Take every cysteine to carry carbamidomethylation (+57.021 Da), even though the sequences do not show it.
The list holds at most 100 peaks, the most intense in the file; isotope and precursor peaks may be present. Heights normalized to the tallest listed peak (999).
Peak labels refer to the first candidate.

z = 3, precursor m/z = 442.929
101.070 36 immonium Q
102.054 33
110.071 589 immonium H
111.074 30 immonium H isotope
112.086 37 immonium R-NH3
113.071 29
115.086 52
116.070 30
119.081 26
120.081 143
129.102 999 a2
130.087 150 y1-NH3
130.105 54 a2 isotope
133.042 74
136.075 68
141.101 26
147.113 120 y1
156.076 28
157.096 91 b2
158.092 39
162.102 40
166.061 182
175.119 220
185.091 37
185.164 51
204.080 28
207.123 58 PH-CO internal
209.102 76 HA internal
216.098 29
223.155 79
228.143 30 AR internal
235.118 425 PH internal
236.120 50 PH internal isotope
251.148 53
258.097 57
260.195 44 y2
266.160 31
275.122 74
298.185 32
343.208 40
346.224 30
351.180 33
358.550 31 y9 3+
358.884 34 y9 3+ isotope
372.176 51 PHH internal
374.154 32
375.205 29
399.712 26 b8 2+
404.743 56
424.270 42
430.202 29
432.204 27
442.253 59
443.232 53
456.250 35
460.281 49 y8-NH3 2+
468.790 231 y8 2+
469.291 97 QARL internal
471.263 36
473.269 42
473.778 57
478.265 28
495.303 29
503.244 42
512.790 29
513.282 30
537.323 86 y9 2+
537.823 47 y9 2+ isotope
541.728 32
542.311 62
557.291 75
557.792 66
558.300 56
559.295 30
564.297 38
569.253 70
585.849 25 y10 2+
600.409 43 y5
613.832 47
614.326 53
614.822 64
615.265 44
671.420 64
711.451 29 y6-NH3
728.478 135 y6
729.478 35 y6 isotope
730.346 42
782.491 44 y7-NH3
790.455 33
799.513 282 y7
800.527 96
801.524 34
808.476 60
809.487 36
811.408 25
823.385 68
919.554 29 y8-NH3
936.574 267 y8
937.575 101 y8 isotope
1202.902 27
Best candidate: GVPHHAQARLLK
Conf.: firm
Runners-up: none close
Calculated mass: 1325.7680 Da

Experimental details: Sample conditions: run type: standard. Precursors were fragmented using HCD. Sample: chemically synthesised peptides.